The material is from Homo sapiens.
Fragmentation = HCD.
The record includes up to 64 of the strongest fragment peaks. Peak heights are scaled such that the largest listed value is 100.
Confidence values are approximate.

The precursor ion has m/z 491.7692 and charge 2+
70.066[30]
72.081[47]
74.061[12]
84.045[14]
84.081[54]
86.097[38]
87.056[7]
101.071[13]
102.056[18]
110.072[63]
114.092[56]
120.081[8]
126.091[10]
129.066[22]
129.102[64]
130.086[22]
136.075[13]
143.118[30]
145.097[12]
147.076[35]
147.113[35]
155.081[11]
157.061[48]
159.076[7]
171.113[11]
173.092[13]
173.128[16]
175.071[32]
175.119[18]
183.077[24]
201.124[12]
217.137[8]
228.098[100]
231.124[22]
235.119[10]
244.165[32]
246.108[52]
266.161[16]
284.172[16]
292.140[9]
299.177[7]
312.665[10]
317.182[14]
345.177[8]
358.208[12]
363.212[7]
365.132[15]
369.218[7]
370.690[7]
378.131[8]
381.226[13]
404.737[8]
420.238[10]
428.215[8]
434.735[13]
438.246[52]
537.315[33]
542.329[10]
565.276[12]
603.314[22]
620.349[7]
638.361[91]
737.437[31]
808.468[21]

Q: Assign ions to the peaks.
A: y1+ at 147.113, y2+ at 284.172, y3+ at 381.226, y4+ at 438.246, y5+ at 537.315, y6+ at 638.361, y7+ at 737.437, y7++ at 369.218, y8+ at 808.468, y8++ at 404.737, b2+ at 175.071, b3+ at 246.108, b4+ at 345.177, y1-H2O+ at 129.102, y1-NH3+ at 130.086, y2-H2O+ at 266.161, y3-H2O+ at 363.212, y4-H2O+ at 420.238, y6-H2O+ at 620.349, b2-H2O+ at 157.061, b3-H2O+ at 228.098, b5-H2O+ at 428.215, a2+ at 147.076, a4+ at 317.182, internal AV-CO at 143.118, internal GP at 155.081, internal SA at 159.076, internal AV at 171.113, internal VT-CO at 173.128, internal VT at 201.124, internal PH at 235.119, internal GPH at 292.140, Imm-P at 70.066, Imm-V at 72.081, Imm-T at 74.061, Imm-K-NH3 at 84.081, Imm-H at 110.072

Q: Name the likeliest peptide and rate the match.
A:
1) SSAVTVGPHK: 0.99

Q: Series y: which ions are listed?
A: y1, y2, y3, y4, y5, y6, y7 and y8.